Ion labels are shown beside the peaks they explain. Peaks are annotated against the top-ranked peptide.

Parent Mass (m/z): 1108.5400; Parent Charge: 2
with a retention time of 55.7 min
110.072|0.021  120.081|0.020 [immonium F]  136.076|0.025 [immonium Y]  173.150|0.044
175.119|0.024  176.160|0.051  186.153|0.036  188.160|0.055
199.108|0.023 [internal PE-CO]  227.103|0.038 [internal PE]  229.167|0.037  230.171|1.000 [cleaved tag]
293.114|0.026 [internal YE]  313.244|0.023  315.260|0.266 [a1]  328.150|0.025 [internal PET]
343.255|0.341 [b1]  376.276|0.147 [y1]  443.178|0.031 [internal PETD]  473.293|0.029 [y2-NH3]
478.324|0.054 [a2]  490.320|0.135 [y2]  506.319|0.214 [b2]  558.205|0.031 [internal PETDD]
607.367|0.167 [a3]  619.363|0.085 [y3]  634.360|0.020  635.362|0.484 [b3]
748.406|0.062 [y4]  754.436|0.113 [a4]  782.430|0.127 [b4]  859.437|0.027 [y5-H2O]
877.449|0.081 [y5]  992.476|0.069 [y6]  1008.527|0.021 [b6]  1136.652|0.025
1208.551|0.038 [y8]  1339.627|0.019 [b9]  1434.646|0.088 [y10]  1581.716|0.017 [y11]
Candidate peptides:
1) (tmt)-IYEFPETDDEEENK(tmt): very high, 99%
Modifications: a TMT 6/10/11-plex tag on the N-terminus and a TMT 6/10/11-plex tag on K14
Theoretical neutral mass: 2215.0574 Da
Precursor error: +3.6 ppm
Intensity explained: 92%
Backbone bonds with an ion: 11 of 13
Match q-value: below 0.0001
Source protein: Septin-7 (Septin7, O55131)
Protein's organism: Mus musculus
Precursor neutral mass: 2215.065 Da
Order not fixed by the main ion series: P5-E6, T7-D8

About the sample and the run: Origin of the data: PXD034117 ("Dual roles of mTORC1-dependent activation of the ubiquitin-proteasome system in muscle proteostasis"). Sample species: Mus musculus. Experimental condition: material: skeletal muscle. The proteins were cleaved with trypsin. The instrument in this experiment was Q Exactive HF.